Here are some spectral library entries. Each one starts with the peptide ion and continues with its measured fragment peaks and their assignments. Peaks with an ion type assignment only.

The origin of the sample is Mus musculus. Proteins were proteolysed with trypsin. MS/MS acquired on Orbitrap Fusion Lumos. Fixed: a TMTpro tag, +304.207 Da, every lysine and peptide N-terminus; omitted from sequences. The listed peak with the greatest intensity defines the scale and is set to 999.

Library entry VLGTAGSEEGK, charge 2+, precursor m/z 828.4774
- 305.214=440 <intact tag>
- 376.288=532 <a1>
- 404.283=999 <b1>
- 451.320=260 <y1>
- 489.372=44 <a2>
- 508.341=378 <y2>
- 517.367=362 <b2>
- 574.388=154 <b3>
- 619.373=54 <y3-H2O>
- 637.384=152 <y3>
- 647.443=68 <a4>
- 657.424=31 <b4-H2O>
- 675.436=177 <b4>
- 728.459=31 <b5-H2O>
- 746.474=116 <b5>
- 766.427=84 <y4>
- 803.496=56 <b6>
- 853.460=71 <y5>
- 890.525=61 <b7>
- 910.479=190 <y6>
- 981.516=114 <y7>
- 1019.569=68 <b8>
- 1082.567=46 <y8>
- 1139.584=116 <y9>
- 1148.612=69 <b9>
- 1252.670=89 <y10>
Confidence: 0.99

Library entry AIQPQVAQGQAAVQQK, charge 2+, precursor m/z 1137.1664
- 226.118=130 <QP internal>
- 305.214=159 <intact tag>
- 325.186=89 <PQV internal>
- 348.257=182 <a1>
- 376.251=679 <b1>
- 451.319=387 <y1>
- 461.342=104 <a2>
- 489.336=510 <b2>
- 579.379=220 <y2>
- 589.397=137 <a3>
- 617.394=999 <b3>
- 690.407=215 <y3-NH3>
- 707.436=355 <y3>
- 806.505=205 <y4>
- 842.507=196 <b5>
- 877.544=144 <y5>
- 941.573=151 <b6>
- 1012.613=126 <b7>
- 1133.653=115 <y8>
Confidence: 0.99

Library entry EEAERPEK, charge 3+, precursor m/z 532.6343
- 112.087=59 <imm R-NH3>
- 305.214=243 <intact tag>
- 434.256=267 <b1>
- 451.319=463 <y1>
- 535.304=55 <a2>
- 563.298=369 <b2>
- 580.362=132 <y2>
- 581.821=175 <y7++>
- 606.341=58 <a3>
- 634.336=285 <b3>
- 677.414=999 <y3>
- 763.377=320 <b4>
- 816.489=140 <y4-NH3>
- 833.516=205 <y4>
- 891.484=99 <a5>
- 902.454=144 <b5-NH3>
- 919.479=350 <b5>
- 1033.594=291 <y6>
- 1145.573=134 <b7>
Confidence: 0.99

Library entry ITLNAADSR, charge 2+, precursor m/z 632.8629
- 112.087=17 <imm R-NH3>
- 158.092=52 <y1-NH3>
- 175.118=128 <y1>
- 244.140=23 <y2-H2O>
- 245.124=61 <y2-NH3>
- 262.150=999 <y2>
- 305.214=77 <intact tag>
- 329.181=16 <TLN internal>
- 360.150=25 <y3-NH3>
- 372.150=11 <NAAD internal>
- 377.178=17 <y3>
- 390.303=76 <a1>
- 400.219=11 <TLNA internal>
- 418.298=171 <b1>
- 448.214=16 <y4>
- 501.335=20 <b2-H2O>
- 519.251=30 <y5>
- 519.346=88 <b2>
- 614.419=15 <b3-H2O>
- 616.268=25 <y6-NH3>
- 746.379=21 <y7>
- 746.471=75 <b4>
- 817.509=64 <b5>
- 847.426=127 <y8>
- 888.546=35 <b6>
- 986.547=20 <b7-NH3>
- 1003.571=234 <b7>
Confidence: 0.99

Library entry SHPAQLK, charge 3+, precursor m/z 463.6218
- 110.071=289 <imm H>
- 141.102=156 <PA-CO internal>
- 169.097=127 <PA internal>
- 200.102=24 <AQ internal>
- 214.155=25 <QL-CO internal>
- 242.152=41 <QL internal>
- 297.155=176 <PAQ internal>
- 305.214=289 <intact tag>
- 313.682=61 <b3++>
- 364.251=38 <a1>
- 392.246=430 <b1>
- 451.319=718 <y1>
- 501.310=534 <a2>
- 511.295=149 <b2-H2O>
- 529.304=999 <b2>
- 564.404=284 <y2>
- 669.399=125 <a4>
- 674.452=88 <y3-H2O>
- 675.437=130 <y3-NH3>
- 692.463=150 <y3>
- 697.395=189 <b4>
- 763.499=87 <y4>
- 797.458=25 <a5>
- 825.452=63 <b5>
- 860.551=50 <y5>
Confidence: 0.99